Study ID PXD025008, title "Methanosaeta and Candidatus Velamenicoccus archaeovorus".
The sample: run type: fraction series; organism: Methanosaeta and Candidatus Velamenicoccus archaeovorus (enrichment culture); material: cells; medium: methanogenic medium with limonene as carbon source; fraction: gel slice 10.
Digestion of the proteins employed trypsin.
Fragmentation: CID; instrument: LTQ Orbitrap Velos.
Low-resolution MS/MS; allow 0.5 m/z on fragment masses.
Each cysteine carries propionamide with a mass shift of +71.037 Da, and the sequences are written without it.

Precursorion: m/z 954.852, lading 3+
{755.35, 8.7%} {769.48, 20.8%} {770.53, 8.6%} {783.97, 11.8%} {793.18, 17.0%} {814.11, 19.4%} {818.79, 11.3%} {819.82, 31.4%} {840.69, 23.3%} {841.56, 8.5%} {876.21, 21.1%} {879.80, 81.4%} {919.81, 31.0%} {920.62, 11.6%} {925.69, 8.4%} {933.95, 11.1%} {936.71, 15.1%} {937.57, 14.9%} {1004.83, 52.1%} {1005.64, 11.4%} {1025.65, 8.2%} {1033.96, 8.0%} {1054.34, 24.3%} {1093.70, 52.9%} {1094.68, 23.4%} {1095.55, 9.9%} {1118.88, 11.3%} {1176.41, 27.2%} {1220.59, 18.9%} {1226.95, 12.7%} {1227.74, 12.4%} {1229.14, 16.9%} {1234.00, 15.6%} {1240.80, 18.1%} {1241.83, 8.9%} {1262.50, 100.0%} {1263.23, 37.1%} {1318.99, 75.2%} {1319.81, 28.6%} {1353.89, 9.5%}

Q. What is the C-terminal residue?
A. It is lysine (K).

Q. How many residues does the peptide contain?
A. Peptide length = 29 residues.

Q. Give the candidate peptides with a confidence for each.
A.
1) LLIGDDEVVASAGGLVIM[+15.9949]PAGVPHAVFAK | confident, 99%

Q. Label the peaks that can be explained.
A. y7 at 769.48, y7 13C at 770.53, y17++ at 840.69, y18++ at 876.21, y27+++ at 879.80, y19++ at 919.81, y9 at 925.69, b19++ at 933.95, y21++ at 1004.83, b10 at 1025.65, y22++ at 1054.34, y11 at 1093.70, y23++ at 1118.88, y24++ at 1176.41, y25++ at 1234.00, y12 or b13 at 1240.80, y26++ at 1262.50, y27++ at 1318.99, y13 at 1353.89

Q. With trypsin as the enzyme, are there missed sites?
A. No site was missed.

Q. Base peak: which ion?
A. You are looking at y26++ at m/z 1262.50, which corresponds to the last 26 residues (GDDEVVASAGGLVIMPAGVPHAVFAK), charge 2+.

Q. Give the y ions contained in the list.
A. y7, y9, y11, y13, y17, y18, y19, y21, y22, y23, y24, y25, y26 and y27.

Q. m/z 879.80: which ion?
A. For m/z 879.80, the assignment is y27+++: the last 27 residues (IGDDEVVASAGGLVIMPAGVPHAVFAK), charge 3+.